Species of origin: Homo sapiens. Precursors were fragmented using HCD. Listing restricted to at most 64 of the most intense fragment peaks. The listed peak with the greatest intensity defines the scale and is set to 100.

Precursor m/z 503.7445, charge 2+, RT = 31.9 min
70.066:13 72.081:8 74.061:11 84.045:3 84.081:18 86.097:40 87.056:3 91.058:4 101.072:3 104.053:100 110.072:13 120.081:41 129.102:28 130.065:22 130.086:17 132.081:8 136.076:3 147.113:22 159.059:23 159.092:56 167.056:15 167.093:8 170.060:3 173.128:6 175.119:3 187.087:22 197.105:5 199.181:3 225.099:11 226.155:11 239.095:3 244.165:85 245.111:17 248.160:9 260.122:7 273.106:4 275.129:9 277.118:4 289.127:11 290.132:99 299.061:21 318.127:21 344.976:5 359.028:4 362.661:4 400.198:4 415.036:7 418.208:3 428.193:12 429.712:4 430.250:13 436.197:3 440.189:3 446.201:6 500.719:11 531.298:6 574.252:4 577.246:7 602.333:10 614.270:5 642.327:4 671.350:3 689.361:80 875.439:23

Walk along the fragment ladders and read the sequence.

Precursor: m/z 503.7445; charge: 2+; neutral mass: 1005.474 Da.

The y ladder begins at 19.018 (water plus a proton) and is read from the C-terminus:
y1 147.113: +128.095 = K
y2 244.165: +97.052 = P
y3 430.250: +186.085 = W
y4 531.298: +101.048 = T
y5 602.333: +71.035 = A
y6 689.361: +87.028 = S
y7 875.439: +186.078 = W
Difference between MH+ and the last y ion: 131.04 = M

b series | from N-terminus | start H+ (1.007):
b2 318.127: +317.120 = possibly M + W (order not shown)
b? 577.246: +259.119 = possibly C(+57.02) + V, or K + M, or M + Q (order not shown)
What is left from the last b ion to MH+ less water: 411.23 = unidentified residues

The matched peptide is MWSATWPK, calculated mass 1005.474 Da.

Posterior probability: 0.99
Interpreted peaks: 147.113: y1 | 244.165: y2 | 430.250: y3 | 531.298: y4 | 602.333: y5 | 689.361: y6 | 875.439: y7 | 318.127: b2 | 577.246: b5 | 129.102: y1-H2O | 130.086: y1-NH3 | 226.155: y2-H2O | 671.350: y6-H2O | 429.712: y7-NH3²⁺ | 290.132: a2 | 260.122: internal SAT | 446.201: internal WSAT | 70.066: immonium P | 74.061: immonium T | 84.081: immonium K-NH3 | 104.053: immonium M | 159.092: immonium W